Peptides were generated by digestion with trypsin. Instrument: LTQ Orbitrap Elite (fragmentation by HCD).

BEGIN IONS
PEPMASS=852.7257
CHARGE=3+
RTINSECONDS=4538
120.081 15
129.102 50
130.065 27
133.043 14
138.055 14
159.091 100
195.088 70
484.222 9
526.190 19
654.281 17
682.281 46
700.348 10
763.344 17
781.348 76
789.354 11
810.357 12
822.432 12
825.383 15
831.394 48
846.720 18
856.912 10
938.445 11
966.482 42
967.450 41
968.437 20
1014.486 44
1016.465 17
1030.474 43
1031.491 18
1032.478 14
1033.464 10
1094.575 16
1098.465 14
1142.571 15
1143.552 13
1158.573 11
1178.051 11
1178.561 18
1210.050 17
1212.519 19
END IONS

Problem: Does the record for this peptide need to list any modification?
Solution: Yes. Mods: oxidation on M19.

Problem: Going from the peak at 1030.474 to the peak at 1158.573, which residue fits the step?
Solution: With a residue mass of 128.095, lysine (K) matches the gap of 128.099.

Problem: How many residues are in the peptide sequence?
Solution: 21 residues long.

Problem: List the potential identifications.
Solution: HGTDDGVVWMNWKGSWYSM[+15.9949]RK (0.98)

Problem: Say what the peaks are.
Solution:
700.348: y5
1030.474: y8
1158.573: y9
1210.050: y20(2+)
195.088: b2
526.190: b5
682.281: b7
781.348: b8
484.222: b9(2+)
1098.465: b10
1212.519: b11
129.102: y1-H2O
822.432: y6-CH4SO
966.482: y8-CH4SO
1094.575: y9-CH4SO
1178.051: y20-CH4SO(2+)
763.344: b8-H2O
654.281: a7
831.394: precursor-CH4SO(3+)
846.720: precursor-H2O(3+)
159.091: imm W
1178.561: y20-CH4SO(2+) isotope